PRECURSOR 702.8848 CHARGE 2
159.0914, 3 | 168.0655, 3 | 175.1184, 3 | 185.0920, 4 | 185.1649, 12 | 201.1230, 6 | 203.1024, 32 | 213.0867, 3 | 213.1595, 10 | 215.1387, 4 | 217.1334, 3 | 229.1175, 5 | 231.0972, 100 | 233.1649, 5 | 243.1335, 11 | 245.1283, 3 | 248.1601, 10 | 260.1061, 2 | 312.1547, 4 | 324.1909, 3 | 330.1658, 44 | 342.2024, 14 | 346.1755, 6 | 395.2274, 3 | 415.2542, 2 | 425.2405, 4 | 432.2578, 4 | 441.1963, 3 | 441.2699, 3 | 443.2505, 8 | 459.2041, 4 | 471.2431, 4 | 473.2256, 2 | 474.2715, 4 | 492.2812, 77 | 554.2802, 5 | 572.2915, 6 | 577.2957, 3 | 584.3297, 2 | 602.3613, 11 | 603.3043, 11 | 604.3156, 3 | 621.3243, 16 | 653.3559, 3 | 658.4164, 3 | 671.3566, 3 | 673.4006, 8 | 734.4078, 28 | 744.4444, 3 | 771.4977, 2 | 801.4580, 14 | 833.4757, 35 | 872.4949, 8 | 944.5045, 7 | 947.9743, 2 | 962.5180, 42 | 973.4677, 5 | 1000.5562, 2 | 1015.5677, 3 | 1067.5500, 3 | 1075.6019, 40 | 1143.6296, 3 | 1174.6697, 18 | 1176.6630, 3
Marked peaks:
248.16,y2
395.23,y3
492.28,y4
621.32,y5
734.41,y6
833.48,y7
962.52,y8
1075.60,y9
1174.67,y10
231.10,b2
330.17,b3
443.25,b4
572.29,b5
671.36,b6
474.27,y4-H2O
944.50,y8-H2O
213.09,b2-H2O
312.15,b3-H2O
425.24,b4-H2O
554.28,b5-H2O
653.36,b6-H2O
203.10,a2
415.25,a4
185.16,int VL-CO
201.12,int EV-CO
213.16,int VL
215.14,int LE-CO
217.13,int PF-CO
229.12,int EV
243.13,int LE
245.13,int PF
324.19,int EVL-H2O
342.20,int EVL
346.18,int PFT
441.27,int VLEV
471.24,int EVLE
Rank 1: TEVLEVLEPFTK, near certain, 99%
Molecular formula: C65H105N13O21 | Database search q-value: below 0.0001 | Protein match: Adenylosuccinate lyase (purB, O66856) | Residues: 249-260 | Taxon: Aquifex aeolicus | Observed mass: 1403.755 Da | Order not shown by the fragments: T1-E2, T11-K12
Probable second peptide in the scan: FLQDEIGLLEVK (2+), giving y6 658.42, y7 771.50, y9 1015.57, y10 1143.63

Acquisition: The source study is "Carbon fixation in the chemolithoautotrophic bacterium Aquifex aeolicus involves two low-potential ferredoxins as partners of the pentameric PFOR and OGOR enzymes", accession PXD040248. The sample comes from Aquifex aeolicus. Conditions of this sample: strain: VF5; material: cells; medium: SME mineral medium with thiosulfate under H2/CO2; time: late exponential phase; extract: total protein extract (5% SDS), S-Trap digestion. Cleavage enzyme: trypsin. Precursors were fragmented using HCD; instrument: Q Exactive.